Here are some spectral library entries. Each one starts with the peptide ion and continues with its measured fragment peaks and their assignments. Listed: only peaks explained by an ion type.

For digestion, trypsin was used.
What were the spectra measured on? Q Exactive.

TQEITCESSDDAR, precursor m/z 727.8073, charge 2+
175.120 8 y1
230.114 100 b2
246.156 63 y2
342.130 11 b3-NH3
359.156 86 b3
677.284 7 y12^2+
779.319 8 y7
882.324 15 y8
983.376 79 y9
1096.461 15 y10
1225.500 34 y11
1226.503 40 y11 13C
Estimated probability: 99%

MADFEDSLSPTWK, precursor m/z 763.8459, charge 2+
120.081 70 Imm-F
129.102 25 y1-H2O
130.087 23 y1-NH3
147.113 21 y1
159.076 5 AD-CO internal
159.092 20 Imm-W
173.129 4 SL-CO internal
175.090 100 a2
185.092 6 SP internal
187.071 5 AD internal
199.108 6 PT internal
201.123 7 SL internal
203.085 65 b2
235.108 53 DF-CO internal
249.123 7 FE-CO internal
263.103 21 DF internal
277.119 17 FE internal
318.112 90 b3
333.192 37 y2
334.140 6 ADF internal
367.177 6 PTW-H2O internal
385.186 5 PTW internal
392.145 8 DFE internal
434.239 6 y3
513.282 17 y4-H2O
531.293 100 y4
618.324 32 y5
731.409 14 y6
818.441 31 y7
915.453 4 y8-H2O
933.468 52 y8
1062.510 34 y9
1209.579 15 y10
1324.601 21 y11
1395.639 18 y12
Estimated probability: 99%

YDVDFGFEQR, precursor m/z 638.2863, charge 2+
88.040 1 Imm-D
101.071 5 Imm-Q
102.055 5 Imm-E
112.087 1 Imm-R-NH3
120.081 26 Imm-F
136.076 100 Imm-Y
158.092 2 y1-NH3
175.119 13 y1
177.102 1 FG-CO internal
187.108 7 DV-CO internal
205.097 1 FG internal
215.103 7 DV internal
235.108 4 DF-CO internal
251.102 29 a2
263.102 4 DF internal
279.098 47 b2
286.151 4 y2-NH3
303.177 19 y2
320.124 1 DFG internal
330.129 5 DVD internal
378.166 3 b3
432.220 5 y3
493.193 3 b4
579.288 7 y4
636.310 32 y5
783.378 36 y6
881.380 1 y7-NH3
898.405 34 y7
997.475 17 y8
1112.501 10 y9
Estimated probability: 99%